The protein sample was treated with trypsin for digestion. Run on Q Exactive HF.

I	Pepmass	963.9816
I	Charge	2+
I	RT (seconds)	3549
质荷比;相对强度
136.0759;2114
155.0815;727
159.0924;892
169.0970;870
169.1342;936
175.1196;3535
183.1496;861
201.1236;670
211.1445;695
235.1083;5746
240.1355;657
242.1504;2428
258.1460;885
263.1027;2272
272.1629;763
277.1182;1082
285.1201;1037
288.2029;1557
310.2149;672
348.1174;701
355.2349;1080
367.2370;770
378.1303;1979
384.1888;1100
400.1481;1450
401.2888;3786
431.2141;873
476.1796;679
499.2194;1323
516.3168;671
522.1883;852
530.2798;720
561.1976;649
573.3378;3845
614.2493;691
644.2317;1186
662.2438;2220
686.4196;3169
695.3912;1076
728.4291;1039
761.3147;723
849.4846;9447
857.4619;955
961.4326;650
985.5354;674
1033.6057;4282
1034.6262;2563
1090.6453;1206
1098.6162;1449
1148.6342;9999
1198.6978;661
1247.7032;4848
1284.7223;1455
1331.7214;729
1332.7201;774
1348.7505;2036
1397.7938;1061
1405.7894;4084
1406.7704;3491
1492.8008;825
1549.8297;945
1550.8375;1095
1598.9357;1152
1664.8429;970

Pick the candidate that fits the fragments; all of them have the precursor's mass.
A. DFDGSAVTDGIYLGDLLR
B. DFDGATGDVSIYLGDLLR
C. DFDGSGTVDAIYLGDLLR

C: DFDGSGTVDAIYLGDLLR.

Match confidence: 99%
Explained peaks: imm(Y) (136.0759); y1 (175.1196); internal-TV (201.1236); a2 (235.1083); internal-GTV-H2O (240.1355); internal-GTV (258.1460); b2 (263.1027); y2 (288.2029); b3 (378.1303); y3 (401.2888); y4 (516.3168); b5 (522.1883); b6-H2O (561.1976); y5 (573.3378); b7-H2O (662.2438); y6 (686.4196); b8-H2O (761.3147); y7 (849.4846); y9 (1033.6057); y10 (1148.6342); y11 (1247.7032); y12-NH3 (1331.7214); y12-NH3 isotope (1332.7201); y12 (1348.7505); y13 (1405.7894); y14 (1492.8008); y15 (1549.8297); y15 isotope (1550.8375); y16 (1664.8429)